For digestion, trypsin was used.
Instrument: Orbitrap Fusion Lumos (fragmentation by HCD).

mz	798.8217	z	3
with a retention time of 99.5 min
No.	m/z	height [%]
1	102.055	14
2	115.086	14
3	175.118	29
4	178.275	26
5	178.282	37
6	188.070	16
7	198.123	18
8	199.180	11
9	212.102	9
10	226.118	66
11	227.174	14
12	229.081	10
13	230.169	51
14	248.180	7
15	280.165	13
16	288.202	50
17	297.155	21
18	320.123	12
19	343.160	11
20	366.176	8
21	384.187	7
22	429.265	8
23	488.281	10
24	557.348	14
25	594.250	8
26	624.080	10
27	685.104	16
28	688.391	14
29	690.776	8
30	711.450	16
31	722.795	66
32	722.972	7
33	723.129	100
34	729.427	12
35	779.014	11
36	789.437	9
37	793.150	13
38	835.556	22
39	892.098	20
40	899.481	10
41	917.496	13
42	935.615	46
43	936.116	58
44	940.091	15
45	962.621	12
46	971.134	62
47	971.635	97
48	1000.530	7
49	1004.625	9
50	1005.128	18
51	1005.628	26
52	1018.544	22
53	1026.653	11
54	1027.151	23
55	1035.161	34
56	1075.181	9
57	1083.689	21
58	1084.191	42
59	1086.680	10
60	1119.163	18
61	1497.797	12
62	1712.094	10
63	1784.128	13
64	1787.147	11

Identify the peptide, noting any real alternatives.
  [+42.0106]-GEPQASLLLK[+229.1629]K[+229.1629]QLAELR, 99%

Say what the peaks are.
175.118: y1
288.202: y2
488.281: y4
729.427: y6
1086.680: y7
779.014: y9++
835.556: y10++
892.098: y11++
935.615: y12++
971.134: y13++
1035.161: y14++
1083.689: y15++
722.795: y15+++
229.081: b2
962.621: y13-NH3++
1026.653: y14-NH3++
1075.181: y15-NH3++
594.250: b6-H2O
793.150: precursor-NH3+++
297.155: internal PQA
384.187: internal PQAS
102.055: immonium E
230.169: cleaved tag
723.129: y15+++ M+1
936.116: y12++ M+1
971.635: y13++ M+1
1027.151: y14-NH3++ M+1
1084.191: y15++ M+1